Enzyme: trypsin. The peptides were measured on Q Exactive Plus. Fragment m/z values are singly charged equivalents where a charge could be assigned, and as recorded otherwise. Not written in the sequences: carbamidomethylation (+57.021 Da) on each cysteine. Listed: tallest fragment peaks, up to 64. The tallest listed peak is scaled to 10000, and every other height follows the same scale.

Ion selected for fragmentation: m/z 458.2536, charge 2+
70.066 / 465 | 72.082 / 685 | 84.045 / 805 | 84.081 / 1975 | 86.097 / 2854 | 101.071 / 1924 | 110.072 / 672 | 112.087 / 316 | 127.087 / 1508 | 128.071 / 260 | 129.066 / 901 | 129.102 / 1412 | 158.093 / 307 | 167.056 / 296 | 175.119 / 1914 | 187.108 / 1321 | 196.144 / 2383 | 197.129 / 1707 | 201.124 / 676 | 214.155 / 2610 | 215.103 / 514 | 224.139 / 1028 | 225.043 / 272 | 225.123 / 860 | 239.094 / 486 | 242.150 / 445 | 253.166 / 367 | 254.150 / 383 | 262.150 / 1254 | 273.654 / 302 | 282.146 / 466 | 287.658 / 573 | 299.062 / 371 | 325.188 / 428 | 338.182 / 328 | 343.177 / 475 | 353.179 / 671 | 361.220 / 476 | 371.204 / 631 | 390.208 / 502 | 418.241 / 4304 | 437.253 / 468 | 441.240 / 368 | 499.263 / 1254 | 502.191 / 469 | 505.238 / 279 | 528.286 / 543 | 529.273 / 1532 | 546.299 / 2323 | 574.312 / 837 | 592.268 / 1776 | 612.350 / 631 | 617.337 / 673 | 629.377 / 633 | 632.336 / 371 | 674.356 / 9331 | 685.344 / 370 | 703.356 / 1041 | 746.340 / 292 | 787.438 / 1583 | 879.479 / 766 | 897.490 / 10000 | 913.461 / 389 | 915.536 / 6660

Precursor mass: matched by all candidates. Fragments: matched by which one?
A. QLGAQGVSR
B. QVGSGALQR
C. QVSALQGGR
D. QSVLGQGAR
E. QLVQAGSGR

A; QLGAQGVSR.

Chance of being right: 0.99
Matched peaks: 674.356: y(7), 418.241: y(4), 86.097: imm. L/I, 214.155: a(2), 546.299: y(5), 101.071: a(1), 175.119: y(1), 787.438: y(8), 529.273: y(5)-NH3, 187.108: internal VS, 262.150: y(2), 224.139: b(2)-H2O, 129.066: internal GA, 225.123: b(2)-NH3, 84.045: imm. Q-NH3, 72.082: imm. V, 617.337: y(6), 353.179: b(4)-NH3, 528.286: y(5)-H2O, 361.220: y(3), 282.146: b(3)-NH3, 242.150: b(2), 112.087: imm. R-NH3, 158.093: y(1)-NH3, 273.654: y(5)++